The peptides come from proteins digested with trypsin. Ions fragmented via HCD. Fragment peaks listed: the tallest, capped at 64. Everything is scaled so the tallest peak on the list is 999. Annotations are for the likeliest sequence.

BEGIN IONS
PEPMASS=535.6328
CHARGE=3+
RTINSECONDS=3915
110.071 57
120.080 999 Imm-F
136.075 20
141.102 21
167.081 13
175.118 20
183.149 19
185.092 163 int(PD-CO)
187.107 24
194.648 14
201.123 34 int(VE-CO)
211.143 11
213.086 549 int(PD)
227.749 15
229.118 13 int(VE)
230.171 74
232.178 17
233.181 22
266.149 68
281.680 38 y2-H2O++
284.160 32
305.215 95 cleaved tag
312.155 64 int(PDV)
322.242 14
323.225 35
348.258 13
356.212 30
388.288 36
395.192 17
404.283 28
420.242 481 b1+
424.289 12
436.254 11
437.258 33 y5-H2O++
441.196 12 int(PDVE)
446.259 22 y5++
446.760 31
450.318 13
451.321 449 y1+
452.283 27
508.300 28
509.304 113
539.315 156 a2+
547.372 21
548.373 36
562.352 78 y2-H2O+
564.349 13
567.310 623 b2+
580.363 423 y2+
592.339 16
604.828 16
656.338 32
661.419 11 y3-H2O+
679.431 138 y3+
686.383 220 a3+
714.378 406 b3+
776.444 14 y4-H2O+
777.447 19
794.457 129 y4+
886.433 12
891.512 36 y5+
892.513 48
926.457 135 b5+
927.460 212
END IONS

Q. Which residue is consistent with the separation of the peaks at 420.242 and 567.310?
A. Taking the difference yields 147.068, in agreement with phenylalanine (F), residue mass 147.068.

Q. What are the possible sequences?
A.
* (tmtpro)-DFFPDVEK(tmtpro) (very strong, 99%)

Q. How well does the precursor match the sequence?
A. The expected m/z is 535.6320, making the error +1.4 ppm.

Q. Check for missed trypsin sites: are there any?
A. Missed sites: 0.

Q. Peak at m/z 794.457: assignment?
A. The identity of the m/z 794.457 peak is y4+: the last 4 residues (DVEK), charge 1+.

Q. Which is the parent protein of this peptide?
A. Splicing factor ESS-2 homolog (ESS2, Q96DF8), residues 54 to 61.